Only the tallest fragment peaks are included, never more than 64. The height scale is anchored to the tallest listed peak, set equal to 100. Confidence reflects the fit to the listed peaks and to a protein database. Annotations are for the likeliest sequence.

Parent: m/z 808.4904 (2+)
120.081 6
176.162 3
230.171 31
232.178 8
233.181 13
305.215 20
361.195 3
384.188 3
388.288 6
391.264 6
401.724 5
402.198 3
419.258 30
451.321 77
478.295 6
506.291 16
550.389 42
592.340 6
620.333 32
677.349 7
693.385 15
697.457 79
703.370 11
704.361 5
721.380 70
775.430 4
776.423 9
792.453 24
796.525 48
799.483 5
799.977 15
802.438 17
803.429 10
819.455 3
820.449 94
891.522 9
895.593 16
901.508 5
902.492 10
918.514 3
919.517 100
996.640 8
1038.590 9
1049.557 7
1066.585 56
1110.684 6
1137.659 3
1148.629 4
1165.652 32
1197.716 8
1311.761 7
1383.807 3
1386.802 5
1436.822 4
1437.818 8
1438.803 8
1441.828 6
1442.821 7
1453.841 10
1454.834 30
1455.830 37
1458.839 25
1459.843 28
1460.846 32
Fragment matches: 120.08 is immonium F, 305.22 is intact tag, 391.26 is a1, 402.20 is int. SNTV, 419.26 is b1, 451.32 is y1, 478.30 is a2, 506.29 is b2, 550.39 is y2, 592.34 is a3, 620.33 is b3, 693.39 is a4, 697.46 is y3, 703.37 is b4-H2O, 721.38 is b4, 792.45 is a5, 796.53 is y4, 799.48 is precursor-H2O(2+), 799.98 is precursor-NH3(2+), 802.44 is b5-H2O, 803.43 is b5-NH3, 820.45 is b5, 891.52 is a6, 895.59 is y5, 901.51 is b6-H2O, 902.49 is b6-NH3, 919.52 is b6, 996.64 is y6, 1038.59 is a7, 1049.56 is b7-NH3, 1066.59 is b7, 1110.68 is y7, 1137.66 is a8, 1148.63 is b8-NH3, 1165.65 is b8, 1197.72 is y8
Top candidate: (+304.21)-NSNTVVFVK(+304.21), probability 99%
Modifications: a TMTpro tag on the N-terminus and a TMTpro tag on K9
Formula: C61[13C]14H124N14[15N]4O20
Theoretical neutral mass: 1614.9590 Da
Mass error: +4.5 ppm
Backbone bonds with an ion: 8 of 8
Organism: Homo sapiens
Neutral mass: 1614.966 Da
Residues the ladder does not order: none

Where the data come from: The sample under study is from Homo sapiens. The sample: material: cells. Cleaved with trypsin. For these spectra the fragmentation method was HCD.